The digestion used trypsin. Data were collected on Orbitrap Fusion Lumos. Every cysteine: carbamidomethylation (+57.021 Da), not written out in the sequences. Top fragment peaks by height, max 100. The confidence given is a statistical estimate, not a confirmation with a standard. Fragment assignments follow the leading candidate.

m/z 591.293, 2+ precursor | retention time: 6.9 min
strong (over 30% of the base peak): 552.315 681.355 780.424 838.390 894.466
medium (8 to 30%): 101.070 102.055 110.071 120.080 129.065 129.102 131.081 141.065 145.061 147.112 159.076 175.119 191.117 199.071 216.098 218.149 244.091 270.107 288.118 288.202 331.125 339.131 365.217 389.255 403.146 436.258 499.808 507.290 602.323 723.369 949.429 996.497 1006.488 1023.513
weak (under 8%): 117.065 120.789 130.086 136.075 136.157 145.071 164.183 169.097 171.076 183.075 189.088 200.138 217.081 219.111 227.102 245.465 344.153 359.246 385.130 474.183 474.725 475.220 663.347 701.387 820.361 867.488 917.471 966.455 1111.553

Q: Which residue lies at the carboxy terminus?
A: Residue: arginine (R).

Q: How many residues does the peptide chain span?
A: 10 residues in total.

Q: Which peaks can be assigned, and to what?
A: 175.119 y1 +R | 288.202 y2 +L | 389.255 y3 +T | 552.315 y4 +Y | 681.355 y5 +E | 780.424 y6 +V | 894.466 y7 +N | 1023.513 y8 +E | 159.076 b2 +AS | 288.118 b3 +E | 663.347 y5-H2O | 1006.488 y8-NH3 | 141.065 b2-H2O | 270.107 b3-H2O | 385.130 b4-NH3 | 131.081 a2 | 189.088 int. SE-CO | 199.071 int. SE-H2O | 216.098 int. EN-CO | 217.081 int. SE | 244.091 int. EN | 331.125 int. SEN | 102.055 Imm-E | 136.075 Imm-Y

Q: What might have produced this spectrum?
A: ASENVEYTLR - 99%